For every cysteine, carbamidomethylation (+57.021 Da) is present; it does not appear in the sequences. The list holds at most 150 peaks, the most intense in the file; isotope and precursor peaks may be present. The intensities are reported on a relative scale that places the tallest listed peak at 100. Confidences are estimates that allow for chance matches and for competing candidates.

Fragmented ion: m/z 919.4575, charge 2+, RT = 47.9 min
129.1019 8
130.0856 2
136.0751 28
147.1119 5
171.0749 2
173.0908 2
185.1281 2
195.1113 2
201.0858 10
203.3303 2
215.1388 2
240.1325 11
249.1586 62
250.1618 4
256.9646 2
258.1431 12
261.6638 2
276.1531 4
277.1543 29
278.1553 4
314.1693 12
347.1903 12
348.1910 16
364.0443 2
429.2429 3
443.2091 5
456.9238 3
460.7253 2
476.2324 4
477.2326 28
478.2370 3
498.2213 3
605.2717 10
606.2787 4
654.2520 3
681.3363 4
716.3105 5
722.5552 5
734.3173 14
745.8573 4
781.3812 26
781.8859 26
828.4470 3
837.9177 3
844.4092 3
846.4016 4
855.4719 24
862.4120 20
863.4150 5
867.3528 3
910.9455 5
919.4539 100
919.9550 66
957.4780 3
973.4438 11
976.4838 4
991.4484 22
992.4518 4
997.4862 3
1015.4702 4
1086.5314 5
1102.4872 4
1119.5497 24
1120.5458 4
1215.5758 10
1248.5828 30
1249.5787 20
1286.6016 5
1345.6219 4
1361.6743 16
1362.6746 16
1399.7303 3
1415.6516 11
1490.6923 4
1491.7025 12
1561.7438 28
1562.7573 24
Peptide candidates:
  YIAEIEKEKEEEAEK, high, 99%
Molecular formula: C80H128N18O31
Monoisotopic mass: 1836.8993 Da
Precursor mass error: +0.6 ppm
Intensity explained: 86%
From protein: Proteasome subunit alpha type (MEDL_61506, A0A8S3UW39)
Residues: 142-156
Protein's organism: Mytilus edulis
Neutral mass: 1836.900 Da
Residues whose order the peaks leave open: none
Peak assignments:
y1	147.1119
y2	276.1531
y3	347.1903
y4	476.2324
y5	605.2717
y6	734.3173
y7	862.4120
y8	991.4484
y9	1119.5497
y10	1248.5828
y11	1361.6743
y11 2+	681.3363
y12	1490.6923
y12 2+	745.8573
y13	1561.7438
y13 2+	781.3812
y14 2+	837.9177
b2	277.1543
b3	348.1910
b4	477.2326
b8	976.4838
b12	1491.7025
b14 2+	846.4016
y1-H2O	129.1019
y1-NH3	130.0856
y2-H2O	258.1431
y6-H2O	716.3105
y7-H2O	844.4092
y8-H2O	973.4438
b11-NH3	1345.6219
a2	249.1586
prec-NH3 2+	910.9455
prec 2+	919.4539
AE-CO internal	173.0908
IA internal	185.1281
AE internal	201.0858
IAE internal	314.1693
AEIE internal	443.2091
imm. Y	136.0751
a2 M+1	250.1618
b2 M+1	278.1553
b4 M+1	478.2370
y5 M+1	606.2787
y13 2+ M+1	781.8859
y7 M+1	863.4150
prec 2+ M+1	919.9550
y8 M+1	992.4518
y9 M+1	1120.5458
y10 M+1	1249.5787
y11 M+1	1362.6746
y13 M+1	1562.7573

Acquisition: Species: Mytilus edulis. Conditions of this sample: material: digestive gland mitochondria; extract: phosphoprotein enrichment; treatment: normoxic control. Digested with trypsin. The instrument used was Q Exactive.